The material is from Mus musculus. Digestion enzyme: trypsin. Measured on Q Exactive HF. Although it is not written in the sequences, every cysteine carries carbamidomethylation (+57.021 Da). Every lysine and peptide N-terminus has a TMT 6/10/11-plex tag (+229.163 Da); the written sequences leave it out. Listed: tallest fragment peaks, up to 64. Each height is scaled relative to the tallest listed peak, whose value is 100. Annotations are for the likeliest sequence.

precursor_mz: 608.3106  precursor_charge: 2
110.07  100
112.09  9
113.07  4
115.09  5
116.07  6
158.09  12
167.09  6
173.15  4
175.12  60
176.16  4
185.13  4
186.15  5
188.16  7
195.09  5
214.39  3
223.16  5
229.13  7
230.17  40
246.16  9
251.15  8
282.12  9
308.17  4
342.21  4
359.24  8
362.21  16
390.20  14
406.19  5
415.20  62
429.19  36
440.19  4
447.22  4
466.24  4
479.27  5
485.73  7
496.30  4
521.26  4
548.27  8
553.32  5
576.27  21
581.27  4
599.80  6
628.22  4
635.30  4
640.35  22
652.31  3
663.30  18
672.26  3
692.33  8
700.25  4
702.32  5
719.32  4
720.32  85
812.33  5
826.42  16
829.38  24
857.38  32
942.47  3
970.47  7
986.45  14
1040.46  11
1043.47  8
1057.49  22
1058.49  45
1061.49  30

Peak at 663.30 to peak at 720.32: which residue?
The separation is 57.02, consistent with glycine (G) at residue mass 57.02.

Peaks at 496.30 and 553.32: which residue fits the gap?
The gap is 57.02, which matches glycine (G), residue mass 57.02.

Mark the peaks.
  110.07 immonium H
  112.09 immonium R-NH3
  158.09 y1-NH3
  167.09 internal GH-CO
  175.12 y1
  185.13 internal LA
  195.09 internal GH
  223.16 internal HL-CO
  229.13 y2-NH3
  230.17 cleaved tag
  246.16 y2
  251.15 internal HL
  282.12 internal SGH
  308.17 internal GHL
  342.21 y3-NH3
  359.24 y3
  362.21 a1
  390.20 b1
  429.19 b6(2+)
  447.22 b2
  479.27 y4-NH3
  485.73 b7(2+)
  496.30 y4
  521.26 b8(2+)
  548.27 a3
  553.32 y5
  576.27 b3
  599.80 precursor-NH3(2+)
  635.30 a4
  640.35 y6
  663.30 b4
  692.33 a5
  720.32 b5
  826.42 y8
  829.38 a6
  857.38 b6
  942.47 a7
  970.47 b7

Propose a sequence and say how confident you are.
CGESGHLAR, probability 99%

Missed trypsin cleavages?
Zero.

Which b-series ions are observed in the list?
b1, b2, b3, b4, b5, b6, b7 and b8.

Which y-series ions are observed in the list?
y1, y2, y3, y4, y5, y6 and y8.